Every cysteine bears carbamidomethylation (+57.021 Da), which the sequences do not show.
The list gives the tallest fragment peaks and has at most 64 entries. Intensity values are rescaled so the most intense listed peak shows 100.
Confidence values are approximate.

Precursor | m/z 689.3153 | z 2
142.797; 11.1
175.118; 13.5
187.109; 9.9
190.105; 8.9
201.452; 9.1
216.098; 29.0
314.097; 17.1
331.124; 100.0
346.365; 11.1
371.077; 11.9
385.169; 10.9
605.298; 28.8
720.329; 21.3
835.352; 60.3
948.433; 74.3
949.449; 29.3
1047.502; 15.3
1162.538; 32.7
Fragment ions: 175.118 -> y1; 216.098 -> b2; 314.097 -> b3-NH3; 331.124 -> b3; 605.298 -> y5; 720.329 -> y6; 835.352 -> y7; 948.433 -> y8; 1047.502 -> y9; 1162.538 -> y10
Best candidate: TNDVLDDTNTNR
Probability: 0.99
Modifications: none; Intensity explained: 79%; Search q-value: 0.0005

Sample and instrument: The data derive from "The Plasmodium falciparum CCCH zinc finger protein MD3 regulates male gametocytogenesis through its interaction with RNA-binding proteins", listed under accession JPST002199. Conditions of this sample: organism: Plasmodium falciparum. Digest: trypsin. Fragmentation type: HCD.